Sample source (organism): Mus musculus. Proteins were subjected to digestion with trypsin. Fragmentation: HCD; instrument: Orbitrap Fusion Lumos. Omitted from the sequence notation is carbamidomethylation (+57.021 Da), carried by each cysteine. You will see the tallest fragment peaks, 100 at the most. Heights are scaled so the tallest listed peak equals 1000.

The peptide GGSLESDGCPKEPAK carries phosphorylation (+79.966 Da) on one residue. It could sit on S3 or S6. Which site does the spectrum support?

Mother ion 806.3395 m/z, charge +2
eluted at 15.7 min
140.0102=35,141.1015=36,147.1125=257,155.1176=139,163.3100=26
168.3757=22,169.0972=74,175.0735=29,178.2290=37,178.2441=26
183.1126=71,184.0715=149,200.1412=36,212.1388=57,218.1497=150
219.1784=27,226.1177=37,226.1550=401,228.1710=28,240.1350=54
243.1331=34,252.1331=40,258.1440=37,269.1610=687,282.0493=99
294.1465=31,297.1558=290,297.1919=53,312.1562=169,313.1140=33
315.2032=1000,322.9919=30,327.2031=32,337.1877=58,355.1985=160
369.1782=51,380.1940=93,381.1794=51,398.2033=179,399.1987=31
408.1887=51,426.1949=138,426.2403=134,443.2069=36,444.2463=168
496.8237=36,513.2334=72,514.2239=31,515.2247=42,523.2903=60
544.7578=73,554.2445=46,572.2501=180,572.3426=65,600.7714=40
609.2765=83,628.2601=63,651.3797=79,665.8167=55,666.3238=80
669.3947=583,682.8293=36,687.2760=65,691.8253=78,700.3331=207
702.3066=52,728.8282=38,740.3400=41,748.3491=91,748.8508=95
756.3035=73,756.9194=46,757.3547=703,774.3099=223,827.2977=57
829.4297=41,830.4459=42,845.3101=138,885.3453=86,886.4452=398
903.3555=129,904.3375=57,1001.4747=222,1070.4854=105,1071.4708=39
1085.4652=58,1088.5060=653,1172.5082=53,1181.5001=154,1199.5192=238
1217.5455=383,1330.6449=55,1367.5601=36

Fits S3, not S6: b3 at 282.0493, y10 at 1088.5060 and y11 at 1217.5455. The modification is on S3: GGS[+79.9663]LESDGCPKEPAK.

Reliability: very strong
Assignments: 147.1125 [y1] | 218.1497 [y2] | 315.2032 [y3] | 444.2463 [y4] | 572.3426 [y5] | 669.3947 [y6] | 829.4297 [y7] | 886.4452 [y8] | 1001.4747 [y9] | 1088.5060 [y10] | 544.7578 [y10++] | 1217.5455 [y11] | 609.2765 [y11++] | 1330.6449 [y12] | 665.8167 [y12++] | 282.0493 [b3] | 200.1412 [y2-H2O] | 297.1919 [y3-H2O] | 426.2403 [y4-H2O] | 651.3797 [y6-H2O] | 1070.4854 [y10-H2O] | 1071.4708 [y10-NH3] | 600.7714 [y11-NH3++] | 700.3331 [y13-H3PO4++] | 184.0715 [b3-H3PO4] | 297.1558 [b4-H3PO4] | 426.1949 [b5-H3PO4] | 513.2334 [b6-H3PO4] | 628.2601 [b7-H3PO4] | 845.3101 [b9-H3PO4] | 757.3547 [parent-H3PO4++] | 141.1015 [int PA-CO] | 169.0972 [int PA] | 226.1550 [int PK] | 240.1350 [int KE-H2O] | 243.1331 [int LE] | 258.1440 [int KE] | 337.1877 [int PKE-H2O] | 355.1985 [int PKE] | 443.2069 [int GCPK] | 523.2903 [int PKEPA] | 666.3238 [y12++ 13C]